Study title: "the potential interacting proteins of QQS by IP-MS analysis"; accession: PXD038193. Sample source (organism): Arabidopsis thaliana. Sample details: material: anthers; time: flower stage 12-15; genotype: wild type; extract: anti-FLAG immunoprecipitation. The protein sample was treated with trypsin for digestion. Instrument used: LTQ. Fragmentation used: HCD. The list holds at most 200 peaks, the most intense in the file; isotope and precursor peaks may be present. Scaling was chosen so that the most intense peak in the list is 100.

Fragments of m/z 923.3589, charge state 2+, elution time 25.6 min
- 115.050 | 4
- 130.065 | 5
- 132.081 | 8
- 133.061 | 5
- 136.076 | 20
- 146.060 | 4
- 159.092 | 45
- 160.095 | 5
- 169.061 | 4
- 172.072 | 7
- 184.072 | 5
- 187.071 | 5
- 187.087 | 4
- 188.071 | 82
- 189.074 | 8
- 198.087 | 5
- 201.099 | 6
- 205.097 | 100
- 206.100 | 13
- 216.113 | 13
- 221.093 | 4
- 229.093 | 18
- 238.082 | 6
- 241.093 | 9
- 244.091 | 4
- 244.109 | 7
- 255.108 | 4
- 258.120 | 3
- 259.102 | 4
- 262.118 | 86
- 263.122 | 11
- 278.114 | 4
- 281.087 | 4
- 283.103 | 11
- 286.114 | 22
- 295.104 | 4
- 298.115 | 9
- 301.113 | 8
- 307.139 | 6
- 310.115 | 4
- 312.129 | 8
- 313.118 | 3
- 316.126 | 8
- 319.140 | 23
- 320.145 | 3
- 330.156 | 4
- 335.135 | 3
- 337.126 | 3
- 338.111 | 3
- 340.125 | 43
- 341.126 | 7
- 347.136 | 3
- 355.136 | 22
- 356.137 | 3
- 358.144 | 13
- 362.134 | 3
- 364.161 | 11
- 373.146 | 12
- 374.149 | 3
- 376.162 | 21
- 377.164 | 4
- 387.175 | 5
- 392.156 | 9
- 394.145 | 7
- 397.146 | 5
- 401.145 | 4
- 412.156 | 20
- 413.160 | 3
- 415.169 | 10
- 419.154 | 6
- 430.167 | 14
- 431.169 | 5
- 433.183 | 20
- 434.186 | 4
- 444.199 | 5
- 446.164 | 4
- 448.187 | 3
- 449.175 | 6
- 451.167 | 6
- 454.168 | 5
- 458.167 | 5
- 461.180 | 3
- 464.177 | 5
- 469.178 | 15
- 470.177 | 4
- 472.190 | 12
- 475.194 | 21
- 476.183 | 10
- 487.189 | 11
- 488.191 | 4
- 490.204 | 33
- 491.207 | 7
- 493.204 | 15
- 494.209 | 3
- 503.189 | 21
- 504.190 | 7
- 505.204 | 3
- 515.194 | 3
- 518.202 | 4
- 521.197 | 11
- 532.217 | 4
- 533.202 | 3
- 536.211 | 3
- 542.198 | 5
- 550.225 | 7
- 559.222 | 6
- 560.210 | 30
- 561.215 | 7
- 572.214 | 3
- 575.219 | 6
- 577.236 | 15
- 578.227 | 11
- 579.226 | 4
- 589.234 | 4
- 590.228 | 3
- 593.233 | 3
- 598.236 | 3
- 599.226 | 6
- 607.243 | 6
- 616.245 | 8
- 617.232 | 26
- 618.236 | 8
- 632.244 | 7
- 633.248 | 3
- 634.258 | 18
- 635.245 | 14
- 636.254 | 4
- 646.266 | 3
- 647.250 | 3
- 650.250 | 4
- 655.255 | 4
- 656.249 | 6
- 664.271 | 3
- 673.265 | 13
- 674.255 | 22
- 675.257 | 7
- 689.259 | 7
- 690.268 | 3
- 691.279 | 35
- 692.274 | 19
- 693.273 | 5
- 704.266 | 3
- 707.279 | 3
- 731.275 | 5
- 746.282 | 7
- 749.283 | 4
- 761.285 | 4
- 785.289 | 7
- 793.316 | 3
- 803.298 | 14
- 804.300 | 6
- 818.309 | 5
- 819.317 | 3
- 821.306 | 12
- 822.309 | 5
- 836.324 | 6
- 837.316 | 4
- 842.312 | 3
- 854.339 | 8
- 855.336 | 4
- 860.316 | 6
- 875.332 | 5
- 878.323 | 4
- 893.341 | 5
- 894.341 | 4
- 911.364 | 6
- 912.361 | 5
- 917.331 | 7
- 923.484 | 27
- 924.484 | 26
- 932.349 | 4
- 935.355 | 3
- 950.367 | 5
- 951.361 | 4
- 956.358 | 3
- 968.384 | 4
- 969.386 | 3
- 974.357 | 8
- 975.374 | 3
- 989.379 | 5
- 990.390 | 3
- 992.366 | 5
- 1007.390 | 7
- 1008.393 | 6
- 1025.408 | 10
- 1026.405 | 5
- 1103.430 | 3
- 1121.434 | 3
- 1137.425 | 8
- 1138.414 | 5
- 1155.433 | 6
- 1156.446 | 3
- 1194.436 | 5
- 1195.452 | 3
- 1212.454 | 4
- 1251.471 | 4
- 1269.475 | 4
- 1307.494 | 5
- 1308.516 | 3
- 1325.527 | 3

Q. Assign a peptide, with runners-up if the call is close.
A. EGGGGYGGGEGGGYGGSGGGGGW, confident

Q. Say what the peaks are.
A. 205.10 [y1 +W] | 262.12 [y2 +G] | 319.14 [y3 +G] | 376.16 [y4 +G] | 433.18 [y5 +G] | 490.20 [y6 +G] | 577.24 [y7 +S] | 634.26 [y8 +G] | 691.28 [y9 +G] | 854.34 [y10 +Y] | 911.36 [y11 +G] | 968.38 [y12 +G] | 1025.41 [y13 +G] | 187.07 [b2 +EG] | 244.09 [b3 +G] | 301.11 [b4 +G] | 521.20 [b6 +GY] | 635.25 [b8 +GG] | 821.31 [b10 +GE] | 878.32 [b11 +G] | 935.36 [b12 +G] | 992.37 [b13 +G] | 1155.43 [b14 +Y] | 1212.45 [b15 +G] | 1269.48 [b16 +G] | 187.09 [y1-18] | 244.11 [y2-18] | 559.22 [y7-18] | 616.25 [y8-18] | 673.27 [y9-18] | 950.37 [y12-18] | 1007.39 [y13-18] | 1307.49 [y17-18] | 169.06 [b2-18] | 283.10 [b4-18] | 340.13 [b5-18] | 503.19 [b6-18] | 560.21 [b7-18] | 617.23 [b8-18] | 674.26 [b9-18] | 803.30 [b10-18] | 860.32 [b11-18] | 917.33 [b12-18] | 974.36 [b13-18] | 1137.43 [b14-18] | 1194.44 [b15-18] | 1251.47 [b16-18] | 493.20 [a6] | 607.24 [a8] | 793.32 [a10] | 115.05 [int. GG] | 172.07 [int. GGG] | 221.09 [int. GY] | 229.09 [int. GGGG] | 259.10 [int. GGSG] | 278.11 [int. GGY] | 335.14 [int. GGGY] | 136.08 [Y immonium] | 159.09 [W immonium] | 160.10 [W immonium M+1] | 206.10 [y1 M+1] | 263.12 [y2 M+1] | 320.15 [y3 M+1] | 341.13 [b5-18 M+1] | 377.16 [y4 M+1] | 434.19 [y5 M+1] | 491.21 [y6 M+1] | 494.21 [a6 M+1] | 504.19 [b6-18 M+1] | 561.22 [b7-18 M+1] | 618.24 [b8-18 M+1] | 636.25 [b8 M+1] | 675.26 [b9-18 M+1] | 804.30 [b10-18 M+1] | 822.31 [b10 M+1] | 855.34 [y10 M+1] | 912.36 [y11 M+1] | 969.39 [y12 M+1] | 1008.39 [y13-18 M+1] | 1026.41 [y13 M+1] | 1156.45 [b14 M+1]

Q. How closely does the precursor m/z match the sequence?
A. The theoretical value, m/z 923.3566, yields a relative error of +2.5 ppm.

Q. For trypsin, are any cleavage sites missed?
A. It has none.